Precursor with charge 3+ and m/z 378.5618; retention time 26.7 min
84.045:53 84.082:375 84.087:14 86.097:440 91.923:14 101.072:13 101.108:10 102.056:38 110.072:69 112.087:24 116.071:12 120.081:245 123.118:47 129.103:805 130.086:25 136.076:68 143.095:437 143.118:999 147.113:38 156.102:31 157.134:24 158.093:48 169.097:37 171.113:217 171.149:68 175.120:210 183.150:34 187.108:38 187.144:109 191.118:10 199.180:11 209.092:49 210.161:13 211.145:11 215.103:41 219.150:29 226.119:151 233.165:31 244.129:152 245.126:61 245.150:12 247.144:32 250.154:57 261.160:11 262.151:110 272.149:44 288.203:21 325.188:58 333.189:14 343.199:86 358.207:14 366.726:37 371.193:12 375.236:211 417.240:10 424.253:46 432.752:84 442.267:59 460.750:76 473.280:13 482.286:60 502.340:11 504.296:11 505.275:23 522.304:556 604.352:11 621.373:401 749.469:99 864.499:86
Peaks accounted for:
mz,ion
175.12,y1
262.15,y2
375.24,y3
522.30,y4
621.37,y5
749.47,y6
864.50,y7
432.75,y7++
482.29,y8++
171.11,b2
158.09,y1-NH3
245.13,y2-NH3
358.21,y3-NH3
504.30,y4-H2O
505.28,y4-NH3
604.35,y5-NH3
366.73,y6-NH3++
473.28,y8-H2O++
143.12,a2
187.11,internal VD-CO
215.10,internal VD
219.15,internal VF-CO
233.17,internal FL-CO
244.13,internal DK
247.14,internal VF
261.16,internal FL
343.20,internal VDK
442.27,internal VVDK
84.08,immonium K-NH3
86.10,immonium L/I
101.11,immonium K
112.09,immonium R-NH3
120.08,immonium F
Top candidate: AVVDKVFLSR, probability 99%
Backbone bonds with an ion: 8 of 9
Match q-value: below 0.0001
Protein's organism: Mus musculus
Observed mass: 1132.664 Da

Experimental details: The sample analysed here came from Mus musculus. Sample details: strain: GAN-KP gastric cancer cells; material: extracellular vesicles from conditioned medium. The peptides result from digestion with trypsin. The instrument used was Q Exactive.